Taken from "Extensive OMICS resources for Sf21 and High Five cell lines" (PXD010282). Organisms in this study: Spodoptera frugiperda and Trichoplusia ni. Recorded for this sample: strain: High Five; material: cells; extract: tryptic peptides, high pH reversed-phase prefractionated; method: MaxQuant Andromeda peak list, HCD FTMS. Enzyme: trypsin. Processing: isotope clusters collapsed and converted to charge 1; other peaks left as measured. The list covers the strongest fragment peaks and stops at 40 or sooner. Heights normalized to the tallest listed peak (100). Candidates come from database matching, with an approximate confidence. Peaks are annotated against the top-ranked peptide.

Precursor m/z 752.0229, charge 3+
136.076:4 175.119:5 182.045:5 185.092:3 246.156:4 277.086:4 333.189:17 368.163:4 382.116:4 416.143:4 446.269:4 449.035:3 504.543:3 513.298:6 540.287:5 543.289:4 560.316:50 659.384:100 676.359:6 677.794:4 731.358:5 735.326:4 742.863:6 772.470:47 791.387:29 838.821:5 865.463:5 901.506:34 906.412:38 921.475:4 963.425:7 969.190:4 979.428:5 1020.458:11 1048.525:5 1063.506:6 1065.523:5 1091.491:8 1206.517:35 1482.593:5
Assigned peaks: {"y6": 659.384, "y5": 560.316, "y7": 772.470, "b7": 906.412, "b11": 1206.517, "y8": 901.506, "b6": 791.387, "y3": 333.189, "b9": 1020.458, "b10": 1091.491, "b8": 963.425, "b4": 513.298, "b5": 676.359, "y1": 175.119, "b13": 1482.593, "y4": 446.269, "int. M[Oxidation]E": 277.086, "y5-NH3": 543.289, "y2": 246.156, "Y immonium": 136.076}
Interpretation: LRGWYDN[Deamidated]GGADM[Oxidation]EIVNISAR - almost certain, 99%
Molecular formula: C96H148N28O33S | Bonds covered: 16 of 19 | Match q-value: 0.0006 | Measured neutral mass: 2253.047 Da